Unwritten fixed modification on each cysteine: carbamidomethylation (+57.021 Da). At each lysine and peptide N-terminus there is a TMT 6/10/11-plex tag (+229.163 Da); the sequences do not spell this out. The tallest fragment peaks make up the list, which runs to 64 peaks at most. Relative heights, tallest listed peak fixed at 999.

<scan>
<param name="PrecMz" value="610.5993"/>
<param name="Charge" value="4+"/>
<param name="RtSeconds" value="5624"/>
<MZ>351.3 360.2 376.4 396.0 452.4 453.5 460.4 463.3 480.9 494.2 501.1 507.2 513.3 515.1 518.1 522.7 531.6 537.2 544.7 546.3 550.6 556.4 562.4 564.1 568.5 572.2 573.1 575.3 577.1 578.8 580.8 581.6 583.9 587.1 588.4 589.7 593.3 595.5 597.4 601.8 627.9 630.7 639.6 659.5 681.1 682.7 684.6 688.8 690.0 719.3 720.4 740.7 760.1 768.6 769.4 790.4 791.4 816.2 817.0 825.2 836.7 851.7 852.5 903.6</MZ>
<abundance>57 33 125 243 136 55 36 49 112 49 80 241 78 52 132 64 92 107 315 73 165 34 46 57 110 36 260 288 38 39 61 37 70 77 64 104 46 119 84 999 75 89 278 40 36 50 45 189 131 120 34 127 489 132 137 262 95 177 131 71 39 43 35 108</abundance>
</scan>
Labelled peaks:
376.4  y1
463.3  y2
513.3  b3-H2O
518.1  y10^3
550.6  y11^3
684.6  y8^2
Interpretation: EATPYPALIKDTAM(ox)SK
Est. probability: 90%
Formula: C101[13C]12H186N21[15N]3O32S
Calculated monoisotopic mass: 2438.3699 Da
Mass error: -0.8 ppm
Explained intensity: 8%
Bonds covered: 5 of 15
Taxon: Homo sapiens

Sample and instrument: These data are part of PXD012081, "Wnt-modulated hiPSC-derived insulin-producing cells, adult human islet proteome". Sampled organism(s): Homo sapiens. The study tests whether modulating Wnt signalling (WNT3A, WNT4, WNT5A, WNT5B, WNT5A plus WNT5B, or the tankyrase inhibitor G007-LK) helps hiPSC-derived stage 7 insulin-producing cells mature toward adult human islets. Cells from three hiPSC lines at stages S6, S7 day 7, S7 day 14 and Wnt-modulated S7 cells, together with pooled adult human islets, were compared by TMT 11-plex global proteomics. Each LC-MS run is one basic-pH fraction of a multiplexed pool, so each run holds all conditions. Experimental condition: run type: fraction series; material: hiPSC-derived pancreatic endocrine cells and adult pancreatic islets (mixed in TMT pool); extract: basic pH reversed-phase peptide fraction. Protease: trypsin. Precursors were fragmented using CID; instrument: Orbitrap Fusion. MS2 resolution: low (0.5 m/z tolerance).